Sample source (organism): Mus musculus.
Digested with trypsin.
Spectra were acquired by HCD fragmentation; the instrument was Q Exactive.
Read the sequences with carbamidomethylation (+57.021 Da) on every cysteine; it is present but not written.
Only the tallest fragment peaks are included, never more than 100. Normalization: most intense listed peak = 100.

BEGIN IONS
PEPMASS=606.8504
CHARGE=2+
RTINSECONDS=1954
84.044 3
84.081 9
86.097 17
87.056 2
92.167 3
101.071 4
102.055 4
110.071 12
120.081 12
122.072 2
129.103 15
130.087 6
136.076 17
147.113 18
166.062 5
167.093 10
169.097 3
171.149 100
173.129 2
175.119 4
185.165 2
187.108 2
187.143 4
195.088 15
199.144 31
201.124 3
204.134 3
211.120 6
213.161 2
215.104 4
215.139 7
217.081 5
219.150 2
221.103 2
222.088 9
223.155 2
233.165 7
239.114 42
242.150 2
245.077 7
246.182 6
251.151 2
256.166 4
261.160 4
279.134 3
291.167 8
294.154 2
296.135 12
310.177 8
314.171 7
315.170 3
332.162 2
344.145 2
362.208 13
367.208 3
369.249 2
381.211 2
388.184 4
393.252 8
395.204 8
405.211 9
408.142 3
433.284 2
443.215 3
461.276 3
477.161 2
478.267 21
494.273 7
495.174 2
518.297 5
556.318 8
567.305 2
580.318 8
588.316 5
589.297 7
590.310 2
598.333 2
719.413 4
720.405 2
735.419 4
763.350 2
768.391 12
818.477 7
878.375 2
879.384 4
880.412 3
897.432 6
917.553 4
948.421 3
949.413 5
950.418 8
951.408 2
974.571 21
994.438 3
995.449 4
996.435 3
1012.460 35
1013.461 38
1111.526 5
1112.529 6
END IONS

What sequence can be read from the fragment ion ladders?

With a charge of 2+, the precursor at m/z 606.8504 amounts to 1211.686 Da as a neutral molecule.

y series, read from the C-terminus, starting from water plus a proton (19.018):
y1 147.113: +128.095 = K
y2 310.177: +163.064 = Y
y3 381.211: +71.034 = A
y4 478.267: +97.056 = P
y6 719.413: +241.146 = possibly L/I + Q (order not shown)
y7 818.477: +99.064 = V
y8 917.553: +99.076 = V
y9 974.571: +57.018 = G
Subtract the last y ion from the whole peptide (MH+): 238.12 = possibly H + T (order not shown)

b series | from N-terminus | start H+ (1.007):
b2 239.114: +238.107 = possibly H + T (order not shown)
b3 296.135: +57.021 = G
b4 395.204: +99.069 = V
b5 494.273: +99.069 = V
b7 735.419: +241.146 = possibly L/I + Q (order not shown)

Putting the steps together: {238.107}GVV{241.146}PAYK. This is not a full sequence.

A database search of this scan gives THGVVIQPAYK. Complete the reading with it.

- TH: calculated 238.107, observed 238.107
- IQ: calculated 241.143, observed 241.146
Whole peptide: calculated 1211.666 Da, measured 1211.686.

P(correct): 90%
Matched peaks:
147.11  y1
310.18  y2
381.21  y3
478.27  y4
719.41  y6
818.48  y7
917.55  y8
974.57  y9
556.32  y10(2+)
239.11  b2
296.14  b3
395.20  b4
494.27  b5
735.42  b7
129.10  y1-18
130.09  y1-17
589.30  y5-17
221.10  b2-18
211.12  a2
367.21  a4
598.33  parent-17(2+)
256.17  int GVV
294.15  int HGV
332.16  int PAY
369.25  int GVVI
84.04  imm Q-17
84.08  imm K-17
86.10  imm L/I
101.07  imm Q
110.07  imm H
136.08  imm Y